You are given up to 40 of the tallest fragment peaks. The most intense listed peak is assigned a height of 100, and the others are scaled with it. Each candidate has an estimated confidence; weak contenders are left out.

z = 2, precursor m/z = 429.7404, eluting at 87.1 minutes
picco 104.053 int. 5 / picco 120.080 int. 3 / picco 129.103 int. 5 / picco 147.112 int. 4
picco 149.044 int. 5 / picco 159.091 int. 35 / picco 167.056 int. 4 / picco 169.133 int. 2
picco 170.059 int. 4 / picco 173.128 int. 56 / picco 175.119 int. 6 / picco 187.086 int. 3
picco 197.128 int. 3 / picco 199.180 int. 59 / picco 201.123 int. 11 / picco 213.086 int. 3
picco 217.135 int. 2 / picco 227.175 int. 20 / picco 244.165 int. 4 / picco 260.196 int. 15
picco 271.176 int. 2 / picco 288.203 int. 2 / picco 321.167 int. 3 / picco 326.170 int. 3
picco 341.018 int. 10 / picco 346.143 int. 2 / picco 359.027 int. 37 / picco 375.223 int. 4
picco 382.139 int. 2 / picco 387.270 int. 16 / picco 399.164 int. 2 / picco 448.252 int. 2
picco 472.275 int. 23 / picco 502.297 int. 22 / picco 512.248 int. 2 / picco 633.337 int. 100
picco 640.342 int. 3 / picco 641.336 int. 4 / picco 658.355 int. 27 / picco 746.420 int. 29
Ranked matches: {"SLWPDLK": "99%"}
PTMs: none | Chemical formula: C41H63N9O11 | Explained intensity: 36% | Bonds covered: 5 of 6 | Neutral mass: 857.466 Da
Peak labels:
147.112,y1 +K
260.196,y2 +L
375.223,y3 +D
472.275,y4 +P
658.355,y5 +W
201.123,b2 +SL
129.103,y1-H2O
640.342,y5-H2O
321.167,y5-NH3²⁺
173.128,a2
326.170,internal-PDL
399.164,internal-WPD
512.248,internal-LWPD
159.091,imm. W
Another precursor seems to contribute: LLMDVIR, 2+, precursor 430.26. Ions: y1 175.119, b2 227.175, y2 288.203, y3 387.270, y4 502.297, y5 633.337, y6 746.420

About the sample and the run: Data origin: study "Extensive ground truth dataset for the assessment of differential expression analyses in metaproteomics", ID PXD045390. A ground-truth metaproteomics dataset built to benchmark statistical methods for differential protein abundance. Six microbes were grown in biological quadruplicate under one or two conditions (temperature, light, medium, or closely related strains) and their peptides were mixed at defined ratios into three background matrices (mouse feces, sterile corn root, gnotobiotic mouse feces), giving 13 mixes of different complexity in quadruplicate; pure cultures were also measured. Protease for the digest: trypsin. Acquisition details: instrument Orbitrap Exploris 480, fragmentation HCD.